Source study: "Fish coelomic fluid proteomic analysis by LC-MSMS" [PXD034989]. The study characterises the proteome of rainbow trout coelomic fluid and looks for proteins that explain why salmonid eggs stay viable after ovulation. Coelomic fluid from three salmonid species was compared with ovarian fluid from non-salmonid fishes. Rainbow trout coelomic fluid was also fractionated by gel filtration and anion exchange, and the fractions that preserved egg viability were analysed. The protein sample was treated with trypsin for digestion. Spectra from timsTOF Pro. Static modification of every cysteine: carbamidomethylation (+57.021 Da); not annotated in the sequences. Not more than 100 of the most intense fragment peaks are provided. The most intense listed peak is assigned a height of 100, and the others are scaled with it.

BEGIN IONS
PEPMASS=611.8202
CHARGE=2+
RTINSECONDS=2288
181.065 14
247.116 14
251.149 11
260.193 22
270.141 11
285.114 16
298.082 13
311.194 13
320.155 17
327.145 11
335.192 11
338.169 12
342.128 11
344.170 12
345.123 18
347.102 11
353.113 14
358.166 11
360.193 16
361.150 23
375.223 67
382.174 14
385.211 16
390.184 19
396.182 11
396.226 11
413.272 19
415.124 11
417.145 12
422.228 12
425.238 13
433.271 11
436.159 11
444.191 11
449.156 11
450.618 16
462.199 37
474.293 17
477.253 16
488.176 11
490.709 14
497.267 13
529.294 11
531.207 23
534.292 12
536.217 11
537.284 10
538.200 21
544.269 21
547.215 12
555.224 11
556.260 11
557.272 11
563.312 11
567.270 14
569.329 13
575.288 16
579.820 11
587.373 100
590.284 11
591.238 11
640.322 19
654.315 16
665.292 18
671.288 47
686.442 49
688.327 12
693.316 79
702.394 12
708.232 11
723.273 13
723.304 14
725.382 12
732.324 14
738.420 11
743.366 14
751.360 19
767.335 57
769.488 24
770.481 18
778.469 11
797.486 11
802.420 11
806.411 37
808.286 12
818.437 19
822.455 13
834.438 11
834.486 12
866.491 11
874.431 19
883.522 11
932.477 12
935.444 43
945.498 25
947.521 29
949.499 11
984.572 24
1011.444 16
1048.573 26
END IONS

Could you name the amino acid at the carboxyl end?
The residue is lysine (K).

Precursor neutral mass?
1221.626 Da, obtained as 2 × (m/z − 1.00728).

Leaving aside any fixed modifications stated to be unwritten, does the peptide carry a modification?
Yes, it bears oxidation on M5.

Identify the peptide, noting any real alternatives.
{"SSTNM[+15.9949]VIVDIK": "high"}

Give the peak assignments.
y5: 587.373
y3: 375.223
y6: 686.442
y8: 947.521
y9: 1048.573
y9-CH4SO: 984.572
y2: 260.193
y4: 474.293
b7-NH3: 732.324
p-CH4SO(2+): 579.820
y8-CH4SO: 883.522

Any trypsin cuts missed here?
No, none.

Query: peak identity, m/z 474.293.
Peak at m/z 474.293, assigned y4: the last 4 residues (VDIK), charge 1+.

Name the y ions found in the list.
y2, y3, y4, y5, y6, y8 and y9.